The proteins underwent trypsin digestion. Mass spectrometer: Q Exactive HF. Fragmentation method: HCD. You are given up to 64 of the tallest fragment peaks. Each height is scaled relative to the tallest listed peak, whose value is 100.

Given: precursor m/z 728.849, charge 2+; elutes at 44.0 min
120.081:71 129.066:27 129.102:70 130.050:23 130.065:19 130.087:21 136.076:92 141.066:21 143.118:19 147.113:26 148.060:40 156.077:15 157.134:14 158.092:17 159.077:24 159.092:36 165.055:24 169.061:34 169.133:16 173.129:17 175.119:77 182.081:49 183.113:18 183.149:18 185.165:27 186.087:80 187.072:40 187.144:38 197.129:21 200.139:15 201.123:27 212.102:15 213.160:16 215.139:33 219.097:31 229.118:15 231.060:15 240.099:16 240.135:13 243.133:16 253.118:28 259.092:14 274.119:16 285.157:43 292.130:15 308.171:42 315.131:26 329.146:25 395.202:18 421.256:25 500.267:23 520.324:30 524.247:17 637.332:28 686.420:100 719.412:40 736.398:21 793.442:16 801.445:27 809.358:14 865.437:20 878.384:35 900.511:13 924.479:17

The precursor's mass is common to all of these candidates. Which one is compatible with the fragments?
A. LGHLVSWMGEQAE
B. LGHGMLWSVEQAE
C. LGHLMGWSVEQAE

Choice A (LGHLVSWMGEQAE). How many b and y ions match? 7 for A, 3 for B and 4 for C.

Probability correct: 99%
Fragment ions: y1-H2O = 130.05 | a2 = 143.12 | y1 = 148.06 | imm W = 159.09 | y2 = 219.10 | b3 = 308.17 | y3-H2O = 329.15 | b4 = 421.26 | b5 = 520.32 | b7 = 793.44 | b8 = 924.48